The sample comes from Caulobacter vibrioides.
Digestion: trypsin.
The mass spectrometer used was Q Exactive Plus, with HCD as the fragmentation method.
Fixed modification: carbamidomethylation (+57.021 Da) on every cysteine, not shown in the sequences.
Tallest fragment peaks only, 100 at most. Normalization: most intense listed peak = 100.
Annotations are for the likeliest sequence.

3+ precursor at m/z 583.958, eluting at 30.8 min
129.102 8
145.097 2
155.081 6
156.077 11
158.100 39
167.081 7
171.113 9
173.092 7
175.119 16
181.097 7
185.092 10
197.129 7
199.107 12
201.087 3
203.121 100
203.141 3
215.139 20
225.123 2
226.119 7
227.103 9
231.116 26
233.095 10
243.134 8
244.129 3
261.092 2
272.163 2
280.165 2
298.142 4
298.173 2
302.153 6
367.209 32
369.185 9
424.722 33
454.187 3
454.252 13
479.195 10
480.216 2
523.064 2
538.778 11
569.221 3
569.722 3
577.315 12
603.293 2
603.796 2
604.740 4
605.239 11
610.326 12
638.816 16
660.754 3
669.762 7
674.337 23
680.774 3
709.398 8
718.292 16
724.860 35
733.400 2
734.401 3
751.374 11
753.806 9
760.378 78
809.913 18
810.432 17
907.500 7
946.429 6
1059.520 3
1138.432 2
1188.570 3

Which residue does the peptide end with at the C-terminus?
R (arginine).

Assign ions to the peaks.
145.10: int. AT-CO | 155.08: int. AT-H2O | 167.08: int. PS-H2O | 171.11: int. VA | 173.09: int. AT | 175.12: y1 | 185.09: int. PS | 201.09: int. AE | 203.12: a2 | 215.14: int. EI-CO | 225.12: int. EI-H2O | 226.12: int. ATA-H2O | 231.12: b2 | 243.13: int. EI | 244.13: int. ATA | 302.15: b3 | 367.21: y6^2 | 424.72: y7^2 | 538.78: y9^2 | 577.32: y5 | 603.29: y10^2 | 603.80: y10^2 M+1 | 638.82: y11^2 | 674.34: y12^2 | 724.86: y13^2 | 751.37: y14-H2O^2 | 760.38: y14^2 | 809.91: y15^2 | 946.43: y8-NH3 | 1059.52: y9-NH3 | 1188.57: y10-NH3

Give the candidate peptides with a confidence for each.
MVATAAEIDDRPSAFR [almost certain]

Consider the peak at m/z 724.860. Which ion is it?
The ion observed at m/z 724.860 is y13^2. It represents the last 13 residues (TAAEIDDRPSAFR), charge 2+.

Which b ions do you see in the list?
b2 and b3.